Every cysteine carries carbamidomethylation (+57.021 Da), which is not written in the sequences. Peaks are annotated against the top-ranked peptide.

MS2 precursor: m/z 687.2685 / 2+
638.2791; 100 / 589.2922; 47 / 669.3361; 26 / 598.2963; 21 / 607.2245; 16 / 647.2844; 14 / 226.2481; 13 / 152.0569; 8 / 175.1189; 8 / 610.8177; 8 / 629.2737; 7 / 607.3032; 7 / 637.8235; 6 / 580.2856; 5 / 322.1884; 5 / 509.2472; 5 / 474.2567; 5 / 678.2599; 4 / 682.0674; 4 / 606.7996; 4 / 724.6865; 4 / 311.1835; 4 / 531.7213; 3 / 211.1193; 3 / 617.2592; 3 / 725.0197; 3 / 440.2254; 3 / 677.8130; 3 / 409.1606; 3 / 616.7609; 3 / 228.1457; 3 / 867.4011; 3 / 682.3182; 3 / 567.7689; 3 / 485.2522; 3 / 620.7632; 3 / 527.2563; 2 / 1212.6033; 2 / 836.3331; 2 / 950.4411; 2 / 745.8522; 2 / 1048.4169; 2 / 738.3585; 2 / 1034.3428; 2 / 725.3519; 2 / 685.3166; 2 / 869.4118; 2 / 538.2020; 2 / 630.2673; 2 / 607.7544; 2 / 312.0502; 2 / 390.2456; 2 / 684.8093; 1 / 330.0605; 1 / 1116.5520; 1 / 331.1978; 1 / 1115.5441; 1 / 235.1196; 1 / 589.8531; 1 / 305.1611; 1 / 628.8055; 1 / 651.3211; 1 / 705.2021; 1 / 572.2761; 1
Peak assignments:
175.1189 y1 +R
322.1884 y2 +F
485.2522 y3 +Y
669.3361 y5 +PS
836.3331 y6 +S[Phospho]
228.1457 b2 +AR
409.1606 b3 +T[Phospho]
538.2020 b4 +E
705.2021 b5 +S[Phospho]
305.1611 y2-NH3
651.3211 y5-H2O
738.3585 y6-H3PO4
867.4011 y7-H3PO4
1048.4169 y8-H3PO4
211.1193 b2-NH3
311.1835 b3-H3PO4
440.2254 b4-H3PO4
607.2245 b5-H3PO4
1034.3428 b8-H2O
638.2791 prec-H3PO4++
678.2599 prec-H2O++
Shortlist:
1. ART[Phospho]ES[Phospho]PSYFR: firm
Theoretical neutral mass: 1372.5214 Da
Error: +0.8 ppm
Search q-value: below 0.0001
Measured neutral mass: 1372.522 Da

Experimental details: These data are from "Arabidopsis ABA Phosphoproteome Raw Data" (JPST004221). Sample origin: Arabidopsis thaliana. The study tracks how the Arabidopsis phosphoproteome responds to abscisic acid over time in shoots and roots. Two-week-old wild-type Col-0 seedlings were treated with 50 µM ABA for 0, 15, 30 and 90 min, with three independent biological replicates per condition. Experimental condition: strain: Col-0; genotype: wild type; material: shoot; treatment: abscisic acid (ABA); dose: 50 µM; time: 90 min; extract: phosphopeptide enrichment (HAMMOC). Proteins were cut into peptides with trypsin. MS2 spectra: HCD, acquired on Q Exactive.